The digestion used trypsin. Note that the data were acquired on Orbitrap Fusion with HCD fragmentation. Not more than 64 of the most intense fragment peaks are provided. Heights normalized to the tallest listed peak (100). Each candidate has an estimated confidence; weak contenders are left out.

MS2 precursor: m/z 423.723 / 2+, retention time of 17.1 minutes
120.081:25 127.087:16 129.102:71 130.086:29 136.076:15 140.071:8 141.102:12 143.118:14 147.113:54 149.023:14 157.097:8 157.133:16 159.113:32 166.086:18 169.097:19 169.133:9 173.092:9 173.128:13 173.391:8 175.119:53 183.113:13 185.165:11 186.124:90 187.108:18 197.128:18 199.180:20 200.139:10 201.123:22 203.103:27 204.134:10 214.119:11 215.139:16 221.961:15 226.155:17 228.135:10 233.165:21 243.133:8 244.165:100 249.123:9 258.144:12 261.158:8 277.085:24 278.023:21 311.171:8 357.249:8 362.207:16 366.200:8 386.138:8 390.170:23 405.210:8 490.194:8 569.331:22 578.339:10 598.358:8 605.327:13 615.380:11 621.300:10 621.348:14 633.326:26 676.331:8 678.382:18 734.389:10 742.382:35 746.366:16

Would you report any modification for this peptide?
Yes. Modification(s): oxidation on M3.

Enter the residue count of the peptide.
7 amino acid residues.

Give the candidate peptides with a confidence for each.
NVM[Oxidation]EIPK (confidence 0.99)

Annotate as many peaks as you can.
129.102: y1-H2O
130.086: y1-NH3
147.113: y1
186.124: a2
214.119: b2
226.155: y2-H2O
244.165: y2
357.249: y3
390.170: internal M[Oxidation]EI
490.194: b4
569.331: y5-CH4SO
633.326: y5

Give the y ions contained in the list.
y1, y2, y3 and y5.

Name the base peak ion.
The signal at m/z 244.165 is annotated y2: the last 2 residues (PK), charge 1+.

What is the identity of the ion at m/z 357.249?
m/z 357.249 corresponds to y3, i.e. the last 3 residues (IPK), charge 1+.

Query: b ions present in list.
b2 and b4.